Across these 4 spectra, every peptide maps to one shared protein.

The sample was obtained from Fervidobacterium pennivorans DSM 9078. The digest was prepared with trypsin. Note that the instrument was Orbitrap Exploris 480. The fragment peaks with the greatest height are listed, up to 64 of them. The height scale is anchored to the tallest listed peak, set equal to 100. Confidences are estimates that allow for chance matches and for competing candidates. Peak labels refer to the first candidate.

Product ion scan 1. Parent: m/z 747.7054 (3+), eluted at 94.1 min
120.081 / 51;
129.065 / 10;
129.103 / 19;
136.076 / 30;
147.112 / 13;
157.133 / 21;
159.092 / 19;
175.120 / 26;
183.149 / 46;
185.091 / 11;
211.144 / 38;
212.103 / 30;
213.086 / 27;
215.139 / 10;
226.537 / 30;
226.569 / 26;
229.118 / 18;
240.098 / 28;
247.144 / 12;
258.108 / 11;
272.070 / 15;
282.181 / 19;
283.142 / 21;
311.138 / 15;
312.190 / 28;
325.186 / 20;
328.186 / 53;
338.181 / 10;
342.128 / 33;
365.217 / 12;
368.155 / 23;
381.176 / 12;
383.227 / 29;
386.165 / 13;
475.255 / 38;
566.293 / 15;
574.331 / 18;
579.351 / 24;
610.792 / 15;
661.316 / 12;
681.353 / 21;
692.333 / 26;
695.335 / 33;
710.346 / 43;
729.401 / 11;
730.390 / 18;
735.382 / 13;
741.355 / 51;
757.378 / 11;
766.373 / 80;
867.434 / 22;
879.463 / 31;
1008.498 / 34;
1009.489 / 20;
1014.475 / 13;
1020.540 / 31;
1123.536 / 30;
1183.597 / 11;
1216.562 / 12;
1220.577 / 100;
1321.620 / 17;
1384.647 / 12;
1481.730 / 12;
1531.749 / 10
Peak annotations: 175.120 = y1 +R | 338.181 = y2 +Y | 566.293 = y4 +EV | 695.335 = y5 +E | 766.373 = y6 +A | 879.463 = y7 +I | 1008.498 = y8 +E | 1220.577 = y10 +PD | 610.792 = y10(2+) | 1321.620 = y11 +T | 661.316 = y11(2+) | 1531.749 = y13 +PI | 258.108 = b2 +EQ | 386.165 = b3 +Q | 710.346 = b6 +PNL | 757.378 = y13-H2O(2+) | 240.098 = b2-H2O | 368.155 = b3-H2O | 692.333 = b6-H2O | 312.190 = internal-PIT | 325.186 = internal-PNL | 342.128 = internal-PDE | 136.076 = immonium Y
Proposed peptides:
1. EQQPNLPITPDEIAEEVYR - 0.99

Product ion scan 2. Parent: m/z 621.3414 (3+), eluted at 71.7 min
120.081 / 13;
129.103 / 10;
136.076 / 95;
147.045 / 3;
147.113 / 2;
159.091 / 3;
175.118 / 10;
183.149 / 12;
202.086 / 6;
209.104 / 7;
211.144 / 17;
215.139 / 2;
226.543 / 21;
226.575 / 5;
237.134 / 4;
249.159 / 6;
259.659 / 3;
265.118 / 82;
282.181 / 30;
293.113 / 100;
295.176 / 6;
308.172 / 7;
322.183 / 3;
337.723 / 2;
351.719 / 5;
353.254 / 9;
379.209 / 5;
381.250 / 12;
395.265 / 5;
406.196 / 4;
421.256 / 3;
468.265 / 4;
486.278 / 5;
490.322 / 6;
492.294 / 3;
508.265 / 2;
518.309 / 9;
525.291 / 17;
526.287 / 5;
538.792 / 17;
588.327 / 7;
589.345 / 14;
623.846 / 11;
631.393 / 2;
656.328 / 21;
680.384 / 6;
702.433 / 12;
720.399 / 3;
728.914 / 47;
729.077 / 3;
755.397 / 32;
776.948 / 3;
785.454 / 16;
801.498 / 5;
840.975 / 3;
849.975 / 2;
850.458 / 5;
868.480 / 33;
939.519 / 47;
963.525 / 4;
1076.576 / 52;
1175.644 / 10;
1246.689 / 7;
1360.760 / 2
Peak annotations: 175.118 = y1 +R | 468.265 = y4 +GHV | 525.291 = y5 +G | 656.328 = y6 +M | 755.397 = y7 +V | 868.480 = y8 +I | 939.519 = y9 +A | 1076.576 = y10 +H | 538.792 = y10(2+) | 1175.644 = y11 +V | 588.327 = y11(2+) | 1246.689 = y12 +A | 623.846 = y12(2+) | 680.384 = y13(2+) +L | 728.914 = y14(2+) +P | 486.278 = y14(3+) | 785.454 = y15(2+) +L | 849.975 = y16(2+) +E | 293.113 = b2 +YE | 406.196 = b3 +L | 508.265 = y5-NH3 | 720.399 = y14-NH3(2+) | 776.948 = y15-NH3(2+) | 840.975 = y16-H2O(2+) | 265.118 = a2 | 183.149 = internal-LP-CO | 209.104 = internal-HA | 211.144 = internal-LP | 237.134 = internal-VH | 282.181 = internal-PLA | 308.172 = internal-AVH | 379.209 = internal-AVHA | 381.250 = internal-PLAV | 395.265 = internal-LPLA | 421.256 = internal-LAVH | 518.309 = internal-PLAVH | 589.345 = internal-PLAVHA | 136.076 = immonium Y
Proposed peptides:
1. YELPLAVHAIVMGGHVR - 0.99

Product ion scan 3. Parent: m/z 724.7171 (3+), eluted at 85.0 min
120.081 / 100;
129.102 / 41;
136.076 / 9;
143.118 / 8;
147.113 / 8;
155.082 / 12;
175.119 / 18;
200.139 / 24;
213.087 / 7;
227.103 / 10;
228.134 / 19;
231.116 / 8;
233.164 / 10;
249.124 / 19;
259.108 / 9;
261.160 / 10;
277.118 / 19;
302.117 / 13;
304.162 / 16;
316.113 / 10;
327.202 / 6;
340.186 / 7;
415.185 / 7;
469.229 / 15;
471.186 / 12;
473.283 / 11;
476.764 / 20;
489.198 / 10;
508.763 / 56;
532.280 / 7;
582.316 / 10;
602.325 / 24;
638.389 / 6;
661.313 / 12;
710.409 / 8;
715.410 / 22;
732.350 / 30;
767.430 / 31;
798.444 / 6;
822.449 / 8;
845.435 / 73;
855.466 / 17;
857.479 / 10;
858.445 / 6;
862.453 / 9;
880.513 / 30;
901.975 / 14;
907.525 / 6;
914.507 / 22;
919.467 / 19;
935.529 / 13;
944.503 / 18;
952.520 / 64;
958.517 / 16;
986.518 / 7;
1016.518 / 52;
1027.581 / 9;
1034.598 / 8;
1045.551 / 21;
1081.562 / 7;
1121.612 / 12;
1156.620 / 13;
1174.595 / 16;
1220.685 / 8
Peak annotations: 175.119 = y1 +R | 473.283 = y4 +NAL | 602.325 = y5 +E | 715.410 = y6 +I | 862.453 = y7 +M[Oxidation] | 919.467 = y8 +G | 1016.518 = y9 +P | 508.763 = y9(2+) | 638.389 = b6 | 767.430 = b7 +E | 880.513 = b8 +I | 1027.581 = b9 +F | 1156.620 = b10 +E | 798.444 = y7-CH4SO | 855.466 = y8-CH4SO | 952.520 = y9-CH4SO | 476.764 = y9-CH4SO(2+) | 1081.562 = y10-CH4SO | 143.118 = a2 | 155.082 = internal-PG | 227.103 = internal-PE | 233.164 = internal-IF-CO | 249.124 = internal-FE-CO | 259.108 = internal-FE-H2O | 261.160 = internal-IF | 277.118 = internal-FE | 302.117 = internal-PGM[Oxidation] | 340.186 = internal-PEI | 469.229 = internal-PEIE | 582.316 = internal-PEIEI | 120.081 = immonium F
Proposed peptides:
1. GIKPEIEIFEPGM[Oxidation]IENALR - 0.99

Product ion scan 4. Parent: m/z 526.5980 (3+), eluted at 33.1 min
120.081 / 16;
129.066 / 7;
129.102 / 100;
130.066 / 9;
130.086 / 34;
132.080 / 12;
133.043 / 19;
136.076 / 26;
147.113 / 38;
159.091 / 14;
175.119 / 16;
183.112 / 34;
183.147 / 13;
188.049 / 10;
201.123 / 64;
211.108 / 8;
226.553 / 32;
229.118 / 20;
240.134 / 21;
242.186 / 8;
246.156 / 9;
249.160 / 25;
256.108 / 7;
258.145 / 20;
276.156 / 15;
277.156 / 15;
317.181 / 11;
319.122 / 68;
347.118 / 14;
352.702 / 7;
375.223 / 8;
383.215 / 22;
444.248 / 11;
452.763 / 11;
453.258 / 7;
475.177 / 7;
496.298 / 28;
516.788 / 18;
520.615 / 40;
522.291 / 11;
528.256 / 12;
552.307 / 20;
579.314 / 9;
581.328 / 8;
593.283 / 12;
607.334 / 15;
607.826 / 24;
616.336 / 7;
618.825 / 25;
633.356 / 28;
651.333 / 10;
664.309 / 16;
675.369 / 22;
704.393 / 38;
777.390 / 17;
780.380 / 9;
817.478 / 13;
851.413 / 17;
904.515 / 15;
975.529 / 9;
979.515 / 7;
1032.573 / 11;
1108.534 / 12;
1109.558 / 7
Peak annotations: 175.119 = y1 +R | 246.156 = y2 +A | 383.215 = y3 +H | 496.298 = y4 +I | 633.356 = y5 +H | 317.181 = y5(2+) | 704.393 = y6 +A | 352.702 = y6(2+) | 817.478 = y7 +I | 904.515 = y8 +S | 452.763 = y8(2+) | 1032.573 = y10 +GA | 516.788 = y10(2+) | 552.307 = y11(2+) +A | 616.336 = y12(2+) +Q | 347.118 = b2 +C[Carbamidomethyl]W | 475.177 = b3 +Q | 444.248 = y8-NH3(2+) | 607.334 = y12-H2O(2+) | 607.826 = y12-NH3(2+) | 133.043 = a1 | 319.122 = a2 | 159.091 = immonium W
Proposed peptides:
1. C[Carbamidomethyl]WQAGASIAHIHAR - 0.99
Likely co-fragmented peptide: EVIKEKAEEFVEK, 3+, precursor 526.62. Ions: 147.113 = y1 | 229.118 = b2 | 276.156 = y2 | 375.223 = y3 | 522.291 = y4 | 651.333 = y5 | 780.380 = y6 | 851.413 = y7 | 979.515 = y8

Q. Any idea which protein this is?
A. 3-keto-5-aminohexanoate cleavage protein (Ferpe_0539, H9UAY4).

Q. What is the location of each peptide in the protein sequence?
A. EQQPNLPITPDEIAEEVYR (18-36), CWQAGASIAHIHAR (37-50), GIKPEIEIFEPGMIENALR (136-154), YELPLAVHAIVMGGHVR (205-221).

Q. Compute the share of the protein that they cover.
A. Sequence coverage is 25% (69 of 272 residues).